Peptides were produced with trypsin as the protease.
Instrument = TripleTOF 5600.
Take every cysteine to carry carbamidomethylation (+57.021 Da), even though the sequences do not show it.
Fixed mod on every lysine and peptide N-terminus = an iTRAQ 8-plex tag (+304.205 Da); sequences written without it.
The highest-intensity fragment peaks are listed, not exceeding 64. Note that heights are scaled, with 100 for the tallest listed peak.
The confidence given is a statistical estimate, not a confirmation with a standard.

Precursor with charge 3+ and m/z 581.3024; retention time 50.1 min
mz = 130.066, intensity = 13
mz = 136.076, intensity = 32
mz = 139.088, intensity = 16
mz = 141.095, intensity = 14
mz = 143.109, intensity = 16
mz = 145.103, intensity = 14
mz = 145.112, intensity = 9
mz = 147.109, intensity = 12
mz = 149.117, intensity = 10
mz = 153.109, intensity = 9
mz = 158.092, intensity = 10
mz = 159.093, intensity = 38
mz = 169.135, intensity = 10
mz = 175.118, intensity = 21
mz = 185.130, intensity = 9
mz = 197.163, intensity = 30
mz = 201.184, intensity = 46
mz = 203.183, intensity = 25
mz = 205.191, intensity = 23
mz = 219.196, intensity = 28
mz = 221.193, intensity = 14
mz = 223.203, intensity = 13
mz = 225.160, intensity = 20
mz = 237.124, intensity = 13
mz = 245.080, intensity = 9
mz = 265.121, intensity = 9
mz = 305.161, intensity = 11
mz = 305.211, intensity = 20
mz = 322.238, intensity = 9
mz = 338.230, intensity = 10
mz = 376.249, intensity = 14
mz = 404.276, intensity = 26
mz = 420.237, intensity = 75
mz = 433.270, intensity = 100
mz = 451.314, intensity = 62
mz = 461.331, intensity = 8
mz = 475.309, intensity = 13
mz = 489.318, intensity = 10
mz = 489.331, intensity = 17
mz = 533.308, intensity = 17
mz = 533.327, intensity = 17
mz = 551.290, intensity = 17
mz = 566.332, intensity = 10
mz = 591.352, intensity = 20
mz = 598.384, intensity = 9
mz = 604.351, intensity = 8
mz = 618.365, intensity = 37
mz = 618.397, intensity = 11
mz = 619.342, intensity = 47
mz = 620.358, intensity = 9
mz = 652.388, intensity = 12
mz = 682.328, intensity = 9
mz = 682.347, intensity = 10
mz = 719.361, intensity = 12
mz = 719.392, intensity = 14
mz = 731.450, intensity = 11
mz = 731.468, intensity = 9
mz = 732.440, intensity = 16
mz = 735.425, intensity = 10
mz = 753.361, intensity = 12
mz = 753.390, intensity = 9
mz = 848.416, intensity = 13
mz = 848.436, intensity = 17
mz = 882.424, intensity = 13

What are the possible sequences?
* QWLQEAMSAAFR, probability 99%

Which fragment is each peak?
y1-NH3: 158.092
Imm-W: 159.093
y1: 175.118
y2-NH3: 305.161
whole tag: 305.211
b1: 433.270
y5: 551.290
a2: 591.352
b2: 619.342
y6: 682.328
b3: 732.440
y7: 753.361
y8: 882.424

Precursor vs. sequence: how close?
Against the calculated m/z of 581.3048, the error is -4.0 ppm.